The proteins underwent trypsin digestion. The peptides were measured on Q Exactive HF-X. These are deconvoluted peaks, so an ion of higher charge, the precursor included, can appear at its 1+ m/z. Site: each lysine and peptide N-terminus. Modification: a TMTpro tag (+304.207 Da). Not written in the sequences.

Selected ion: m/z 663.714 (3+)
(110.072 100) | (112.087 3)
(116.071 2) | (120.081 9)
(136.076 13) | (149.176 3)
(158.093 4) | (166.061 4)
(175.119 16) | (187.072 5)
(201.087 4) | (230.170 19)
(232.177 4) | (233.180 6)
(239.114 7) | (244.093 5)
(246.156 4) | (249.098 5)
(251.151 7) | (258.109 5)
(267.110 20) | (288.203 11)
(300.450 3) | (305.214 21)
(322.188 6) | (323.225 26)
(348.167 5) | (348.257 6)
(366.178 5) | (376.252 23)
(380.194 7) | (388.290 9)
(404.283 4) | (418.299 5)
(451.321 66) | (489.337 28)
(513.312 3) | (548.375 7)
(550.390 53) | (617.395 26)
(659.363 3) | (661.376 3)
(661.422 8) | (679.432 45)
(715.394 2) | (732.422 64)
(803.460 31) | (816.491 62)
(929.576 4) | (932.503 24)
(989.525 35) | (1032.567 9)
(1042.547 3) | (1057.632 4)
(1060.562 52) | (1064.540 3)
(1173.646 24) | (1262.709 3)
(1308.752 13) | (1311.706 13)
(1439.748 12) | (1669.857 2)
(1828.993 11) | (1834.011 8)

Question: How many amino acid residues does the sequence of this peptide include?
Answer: 13 residues long.

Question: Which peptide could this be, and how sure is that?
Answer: AIQDAEGAIHEVK 99%

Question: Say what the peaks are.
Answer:
110.072 imm H
187.072 int. DA
201.087 int. AE
239.114 int. HE-CO
244.093 int. QD
249.098 int. HE-H2O
251.151 int. IH
258.109 int. AEG
267.110 int. HE
305.214 tag ion
322.188 int. AIH
348.167 int. HEV-H2O
348.257 a1+
366.178 int. HEV
376.252 b1+
380.194 int. IHE
451.321 y1+
489.337 b2+
550.390 y2+
617.395 b3+
661.422 y3-H2O+
679.432 y3+
715.394 b4-NH3+
732.422 b4+
803.460 b5+
816.491 y4+
929.576 y5+
932.503 b6+
989.525 b7+
1032.567 a8+
1042.547 b8-H2O+
1057.632 y7+
1060.562 b8+
1173.646 b9+
1439.748 b11+

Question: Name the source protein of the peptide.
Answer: Xin actin-binding repeat-containing protein 1 (XIRP1, Q702N8), residues 242 to 254.

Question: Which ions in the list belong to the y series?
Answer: y1, y2, y3, y4, y5 and y7.

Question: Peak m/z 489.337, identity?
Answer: That peak, m/z 489.337, is b2+: the first 2 residues (AI), charge 1+.

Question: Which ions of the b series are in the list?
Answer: b1, b2, b3, b4, b5, b6, b7, b8, b9 and b11.